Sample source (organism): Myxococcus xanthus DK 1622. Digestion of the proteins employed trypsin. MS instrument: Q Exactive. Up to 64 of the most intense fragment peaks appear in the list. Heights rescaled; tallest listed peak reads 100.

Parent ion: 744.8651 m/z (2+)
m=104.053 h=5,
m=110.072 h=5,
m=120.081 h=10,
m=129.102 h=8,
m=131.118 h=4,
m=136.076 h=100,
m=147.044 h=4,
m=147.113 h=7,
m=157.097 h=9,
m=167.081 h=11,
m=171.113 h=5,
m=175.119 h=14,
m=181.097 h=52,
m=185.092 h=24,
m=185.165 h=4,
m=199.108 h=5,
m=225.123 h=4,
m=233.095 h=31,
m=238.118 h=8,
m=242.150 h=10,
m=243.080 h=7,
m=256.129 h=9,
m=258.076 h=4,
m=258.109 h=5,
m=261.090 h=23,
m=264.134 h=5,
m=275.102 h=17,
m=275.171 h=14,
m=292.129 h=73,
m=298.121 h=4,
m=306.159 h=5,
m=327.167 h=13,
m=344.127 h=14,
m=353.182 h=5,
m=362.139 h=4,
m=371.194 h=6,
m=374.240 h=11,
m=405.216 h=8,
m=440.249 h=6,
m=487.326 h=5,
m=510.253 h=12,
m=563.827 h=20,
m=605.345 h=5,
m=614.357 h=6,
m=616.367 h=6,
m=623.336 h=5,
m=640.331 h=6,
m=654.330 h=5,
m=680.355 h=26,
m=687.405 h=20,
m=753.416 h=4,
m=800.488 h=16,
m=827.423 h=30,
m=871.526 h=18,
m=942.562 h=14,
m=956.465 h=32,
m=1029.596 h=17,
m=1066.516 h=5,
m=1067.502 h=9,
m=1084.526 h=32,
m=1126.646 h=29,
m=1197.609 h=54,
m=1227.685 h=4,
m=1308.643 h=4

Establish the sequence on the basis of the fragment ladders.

Since the precursor at m/z 744.8651 has charge 2+, its neutral mass is 1487.716 Da.

y series | from C-terminus | start H2O + H+ (19.018):
y1 175.119: +156.101 = R
y2 306.159: +131.040 = M
y4 510.253: +204.094 = a gap (could be F + G, in either order)
y5 623.336: +113.083 = L/I
y6 680.355: +57.019 = G
y7 827.423: +147.068 = F
y8 956.465: +129.042 = E
y9 1084.526: +128.061 = Q
y10 1197.609: +113.083 = L/I
From: last y ion; to: whole peptide (MH+); difference: 291.11 = a gap (could be Q + Y, in either order)

b ladder (N-terminus first), start = proton (1.007):
b2 292.129: +291.122 = a gap (could be Q + Y, in either order)
b3 405.216: +113.087 = L/I

Putting the steps together: <gap 291.122>LQEFGL<gap 204.094>MR. This is not a full sequence. L = Leu or Ile.

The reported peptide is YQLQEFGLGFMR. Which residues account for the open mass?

The gap of 291.122 is YQ, calculated 291.122.
The gap of 204.094 is GF, calculated 204.090.
Its calculated mass is 1487.723 Da, and the precursor gives 1487.716.

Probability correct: 90%
Annotated peaks:
Y immonium: 136.076
b2: 292.129
y10: 1197.609
y9: 1084.526
y8: 956.465
y7: 827.423
y6: 680.355
b2-NH3: 275.102
y1: 175.119
y4: 510.253
F immonium: 120.081
int(QL): 242.150
y9-NH3: 1067.502
b3: 405.216
int(LQE): 371.194
int(GL): 171.113
M immonium: 104.053
y9-H2O: 1066.516
y11-H2O++: 654.330
int(LQE-H2O): 353.182
y5: 623.336
a2: 264.134
int(QE): 258.109
y2: 306.159
y11-NH3: 1308.643